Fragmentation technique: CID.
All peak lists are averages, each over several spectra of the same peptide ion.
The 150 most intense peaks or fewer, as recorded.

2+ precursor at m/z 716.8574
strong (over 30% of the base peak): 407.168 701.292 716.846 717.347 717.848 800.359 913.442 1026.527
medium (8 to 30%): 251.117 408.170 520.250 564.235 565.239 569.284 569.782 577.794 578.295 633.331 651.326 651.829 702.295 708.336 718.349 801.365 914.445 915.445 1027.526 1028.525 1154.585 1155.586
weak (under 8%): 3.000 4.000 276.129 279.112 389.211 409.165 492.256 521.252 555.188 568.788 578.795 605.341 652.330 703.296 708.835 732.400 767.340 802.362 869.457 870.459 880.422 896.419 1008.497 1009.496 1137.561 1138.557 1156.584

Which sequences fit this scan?
1) MFQILVHC[Carbamidomethyl]QEK, almost certain

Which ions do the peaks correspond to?
716.846 parent++, 717.347 parent++ isotope, 913.442 y7+, 701.292 y5+, 800.359 y6+, 717.848 parent++ 2nd isotope, 407.168 b3+, 1026.527 y8+, 914.445 y7+ isotope, 564.235 y4+, 801.365 y6+ isotope, 718.349 parent++ 3rd isotope, 702.295 y5+ isotope, 520.250 b4+, 1027.526 y8+ isotope, 651.326 y10++, 577.794 y9++, 651.829 y10++ isotope, 569.284 y9-NH3++, 1154.585 y9+, 408.170 b3+ isotope, 578.295 y9++ isotope, 251.117 a2+, 633.331 b5+, 915.445 y7+ 2nd isotope, 1155.586 y9+ isotope, 1028.525 y8+ 2nd isotope, 565.239 y4+ isotope, 708.336 parent-NH3++, 569.782 y9-NH3++ isotope, 703.296 y5+ 2nd isotope, 1137.561 y9-NH3+, 568.788 y9-H2O++, 279.112 b2+, 802.362 y6+ 2nd isotope, 732.400 b6+, 652.330 y10++ 2nd isotope, 521.252 b4+ isotope, 869.457 b7+, 578.795 y9++ 2nd isotope, 1156.584 y9+ 2nd isotope, 276.129 int FQ, 1138.557 y9-NH3+ isotope, 389.211 int FQI, 492.256 a4+, 708.835 parent-NH3++ isotope, 896.419 y7-NH3+, 605.341 a5+, 555.188 int HC[Carbamidomethyl]QE, 870.459 b7+ isotope

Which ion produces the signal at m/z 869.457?
For m/z 869.457, the assignment is b7+: the first 7 residues (MFQILVH), charge 1+.

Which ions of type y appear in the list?
y4, y5, y6, y7, y8, y9 and y10.

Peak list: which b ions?
b2, b3, b4, b5, b6 and b7.